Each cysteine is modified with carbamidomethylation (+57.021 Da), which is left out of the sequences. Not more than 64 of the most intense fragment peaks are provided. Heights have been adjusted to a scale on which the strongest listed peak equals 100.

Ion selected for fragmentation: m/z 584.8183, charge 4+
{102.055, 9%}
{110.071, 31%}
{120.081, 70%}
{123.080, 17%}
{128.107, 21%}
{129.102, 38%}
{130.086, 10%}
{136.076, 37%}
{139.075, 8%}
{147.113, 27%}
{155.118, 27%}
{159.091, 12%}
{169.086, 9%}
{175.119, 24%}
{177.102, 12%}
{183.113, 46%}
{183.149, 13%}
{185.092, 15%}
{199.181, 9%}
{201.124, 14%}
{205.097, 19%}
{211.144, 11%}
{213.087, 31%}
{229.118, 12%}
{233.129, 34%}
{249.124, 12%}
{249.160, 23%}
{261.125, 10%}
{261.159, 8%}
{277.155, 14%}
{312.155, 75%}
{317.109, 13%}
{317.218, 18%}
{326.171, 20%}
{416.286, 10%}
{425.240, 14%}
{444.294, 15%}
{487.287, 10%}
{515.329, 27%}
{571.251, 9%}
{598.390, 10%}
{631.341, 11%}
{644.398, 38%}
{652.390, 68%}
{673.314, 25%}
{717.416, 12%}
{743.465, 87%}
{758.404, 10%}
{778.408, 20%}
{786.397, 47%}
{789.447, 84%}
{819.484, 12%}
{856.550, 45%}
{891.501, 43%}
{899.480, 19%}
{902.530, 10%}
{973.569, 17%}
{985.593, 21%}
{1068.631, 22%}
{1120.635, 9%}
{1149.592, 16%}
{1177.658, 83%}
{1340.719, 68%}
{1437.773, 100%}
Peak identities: {"y1 +R": 175.119, "y4 +GLV": 444.294, "y5 +A": 515.329, "y6 +H": 652.390, "y7 +H": 789.447, "y8 +I": 902.530, "y9 +A": 973.569, "y9(2+)": 487.287, "y10 +F": 1120.635, "y11 +G": 1177.658, "y12 +Y": 1340.719, "y13 +P": 1437.773, "b3 +SND": 317.109, "b6 +LKD": 673.314, "b7 +L": 786.397, "b8 +L": 899.480, "a7": 758.404, "int(GF-CO)": 177.102, "int(LP-CO)": 183.149, "int(DL-CO)": 201.124, "int(GF)": 205.097, "int(LP)": 211.144, "int(DL)": 229.118, "int(PY-CO)": 233.129, "int(PY)": 261.125, "imm. H": 110.071, "imm. F": 120.081, "imm. Y": 136.076}
Matches:
#1 SNDLKDLLPYGFAIHHAGLVR [99%]
Mods: none
Chemical formula: C107H166N30O29
Calculated mass: 2335.2437 Da
Precursor error: +0.2 ppm
Order not shown by the fragments: S1-D3, L4-D6, G18-V20

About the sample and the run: Source species: Nicotiana benthamiana. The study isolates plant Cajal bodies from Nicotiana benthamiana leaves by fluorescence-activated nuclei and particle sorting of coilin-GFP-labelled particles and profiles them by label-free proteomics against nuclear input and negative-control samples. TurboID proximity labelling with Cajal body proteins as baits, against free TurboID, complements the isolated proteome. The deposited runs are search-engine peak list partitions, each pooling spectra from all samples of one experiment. For digestion, trypsin was used. Fragment peaks have been charge-reduced to 1+ wherever their charge could be determined.